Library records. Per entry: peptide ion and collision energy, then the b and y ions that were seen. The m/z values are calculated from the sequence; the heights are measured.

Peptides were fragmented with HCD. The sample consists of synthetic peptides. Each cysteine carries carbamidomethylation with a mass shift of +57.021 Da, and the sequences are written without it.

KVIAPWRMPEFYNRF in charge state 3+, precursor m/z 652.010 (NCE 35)
166.086 2 y1
228.171 8 b2
322.187 1 y2
341.255 4 b3
412.292 4 b4
436.230 2 y3
599.294 3 y4
630.303 2 y9²⁺
723.343 3 y10²⁺
746.362 7 y5
771.869 52 y11²⁺
807.388 46 y12²⁺
863.930 100 y13²⁺
875.405 1 y6
913.464 38 y14²⁺
972.457 10 y7
1103.498 5 y8

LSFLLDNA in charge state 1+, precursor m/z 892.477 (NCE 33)
201.123 11 b2
204.098 13 y2
319.125 4 y3
348.192 100 b3
432.209 9 y4
461.276 42 b4
574.360 5 b5
692.361 4 y6

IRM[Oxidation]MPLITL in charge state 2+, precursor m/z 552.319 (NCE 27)
132.102 10 y1
233.150 67 y2
274.638 3 b4²⁺
323.164 5 b5²⁺
346.234 5 y3
379.706 15 b6²⁺
436.248 13 b7²⁺
486.772 26 b8²⁺
548.268 12 b4
556.370 4 y5
758.405 42 b6
871.489 100 b7
972.537 13 b8

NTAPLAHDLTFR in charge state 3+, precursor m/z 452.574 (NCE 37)
175.119 81 y1
216.098 28 b2
322.187 18 y2
394.706 76 y6²⁺
423.235 23 y3
430.225 35 y7²⁺
486.767 18 y8²⁺
535.293 34 y9²⁺
536.319 74 y4
570.812 3 y10²⁺
651.346 100 y5
788.405 63 y6
859.442 86 y7
972.526 34 y8
1069.579 6 y9

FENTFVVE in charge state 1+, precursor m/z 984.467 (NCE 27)
247.129 5 y2
277.118 34 b2
391.161 46 b3
492.209 66 b4
493.266 9 y4
639.277 64 b5
708.356 6 y6
738.346 47 b6
837.399 100 y7

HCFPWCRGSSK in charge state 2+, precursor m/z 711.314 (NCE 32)
147.113 9 y1
298.097 100 b2
445.165 25 b3
489.235 10 y8²⁺
594.745 6 b9²⁺
638.261 12 b10²⁺
642.784 26 y10²⁺
694.330 8 y6
977.462 88 y8
1124.531 77 y9
1284.561 39 y10

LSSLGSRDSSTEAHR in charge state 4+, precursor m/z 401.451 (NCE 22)
175.119 2 y1
192.111 3 y3²⁺
201.123 16 b2
307.156 4 y5²⁺
312.178 3 y2
383.215 10 y3
394.188 2 y7²⁺
401.522 13 y11³⁺
439.216 19 y12³⁺
468.227 42 y13³⁺
497.238 54 y14³⁺
512.258 8 y4
573.268 6 y10²⁺
601.779 100 y11²⁺
613.305 4 y5
658.321 34 y12²⁺
701.837 5 y13²⁺

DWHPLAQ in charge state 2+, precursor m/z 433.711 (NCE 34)
147.076 70 y1
218.114 21 y2
302.114 2 b2
325.158 2 b5²⁺
331.198 2 y3
428.250 4 y4
439.172 100 b3
536.225 10 b4
565.309 2 y5
649.309 26 b5
720.346 12 b6

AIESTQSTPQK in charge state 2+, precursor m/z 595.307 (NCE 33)
147.113 7 y1
185.128 50 b2
275.171 5 y2
314.171 8 b3
372.224 100 y3
395.209 2 y7²⁺
401.203 2 b4
473.272 17 y4
560.304 23 y5
630.309 1 b6
688.362 13 y6
789.410 20 y7
876.442 52 y8
1005.485 75 y9

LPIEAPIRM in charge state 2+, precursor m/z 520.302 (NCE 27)
150.058 5 y1
211.144 24 b2
324.228 5 b3
415.234 3 y7²⁺
453.271 7 b4
463.760 100 y8²⁺
516.296 18 y4
524.308 4 b5
587.333 22 y5
716.376 44 y6
829.460 37 y7
926.513 9 y8

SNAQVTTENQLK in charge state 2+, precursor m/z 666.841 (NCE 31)
147.113 8 y1
202.082 50 b2
260.197 5 y2
273.119 38 b3
388.255 3 y3
401.178 23 b4
417.222 2 y7²⁺
500.246 11 b5
502.298 13 y4
631.341 11 y5
732.389 28 y6
833.436 100 y7
932.505 64 y8
1060.563 20 y9
1131.600 13 y10

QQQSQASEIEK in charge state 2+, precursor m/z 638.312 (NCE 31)
147.113 36 y1
257.124 36 b2
276.155 41 y2
385.183 8 b3
389.239 31 y3
472.215 7 b4
510.254 4 y9²⁺
518.282 20 y4
605.314 55 y5
676.351 94 y6
804.410 33 y7
891.442 100 y8
1019.500 64 y9

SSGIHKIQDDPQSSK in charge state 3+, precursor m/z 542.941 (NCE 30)
147.113 8 y1
175.071 24 b2
232.093 14 b3
234.145 10 y2
273.648 8 y5²⁺
321.177 14 y3
345.177 4 b4
362.211 2 b7²⁺
426.240 2 b8²⁺
449.235 2 y4
452.704 4 y8²⁺
482.236 8 b5
483.754 8 b9²⁺
541.267 38 b10²⁺
546.288 94 y5
573.293 24 y10²⁺
610.331 10 b6
641.823 100 y11²⁺
653.823 6 b12²⁺
661.315 16 y6
697.339 4 b13²⁺
698.365 10 y12²⁺
723.415 4 b7
726.876 68 y13²⁺
740.855 4 b14²⁺
770.392 18 y14²⁺
776.342 22 y7
904.401 12 y8
1017.485 16 y9
1081.527 4 b10
1145.580 6 y10